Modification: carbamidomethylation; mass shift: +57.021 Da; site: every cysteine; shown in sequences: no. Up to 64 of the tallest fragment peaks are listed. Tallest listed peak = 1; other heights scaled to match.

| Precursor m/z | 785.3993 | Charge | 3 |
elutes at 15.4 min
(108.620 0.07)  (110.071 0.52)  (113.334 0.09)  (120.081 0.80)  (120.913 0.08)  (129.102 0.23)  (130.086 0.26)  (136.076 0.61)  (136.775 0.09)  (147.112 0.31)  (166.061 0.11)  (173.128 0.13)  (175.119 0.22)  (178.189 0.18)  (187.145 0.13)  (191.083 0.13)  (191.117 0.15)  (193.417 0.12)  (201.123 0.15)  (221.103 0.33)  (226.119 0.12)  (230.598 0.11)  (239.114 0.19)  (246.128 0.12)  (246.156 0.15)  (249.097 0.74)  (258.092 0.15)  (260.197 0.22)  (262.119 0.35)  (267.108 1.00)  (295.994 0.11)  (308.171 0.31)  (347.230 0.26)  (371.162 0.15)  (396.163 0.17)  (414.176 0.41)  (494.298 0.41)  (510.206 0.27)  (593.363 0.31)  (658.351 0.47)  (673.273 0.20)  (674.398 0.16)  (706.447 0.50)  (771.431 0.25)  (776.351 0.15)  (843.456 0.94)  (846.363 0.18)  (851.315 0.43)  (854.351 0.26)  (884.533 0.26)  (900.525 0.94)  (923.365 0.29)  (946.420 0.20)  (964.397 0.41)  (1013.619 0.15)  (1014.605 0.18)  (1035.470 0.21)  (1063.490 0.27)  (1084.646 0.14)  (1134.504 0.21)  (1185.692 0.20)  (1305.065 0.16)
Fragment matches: 110.07 imm. H | 120.08 imm. F | 129.10 y1-H2O | 130.09 y1-NH3 | 136.08 imm. Y | 147.11 y1 | 173.13 internal-SL-CO | 201.12 internal-SL | 239.11 a2 | 249.10 b2-H2O | 260.20 y2 | 262.12 internal-FN | 267.11 b2 | 308.17 internal-LGH | 347.23 y3 | 396.16 b3-H2O | 414.18 b3 | 494.30 y4 | 510.21 b4-H2O | 593.36 y5 | 673.27 b5-H2O | 706.45 y6 | 854.35 b6 | 900.53 y8 | 923.37 b7-H2O | 1013.62 y9 | 1084.65 y10 | 1185.69 y11
Best candidate: EHFNYYSLDTALGHLVFSLK, very strong, 99%
Modified residues: none; Mass error: +0.8 ppm

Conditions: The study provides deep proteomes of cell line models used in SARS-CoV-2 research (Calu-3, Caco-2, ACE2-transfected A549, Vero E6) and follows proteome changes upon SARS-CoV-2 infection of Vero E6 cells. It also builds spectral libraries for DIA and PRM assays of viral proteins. Protease: trypsin. Instrument | Orbitrap Fusion Lumos.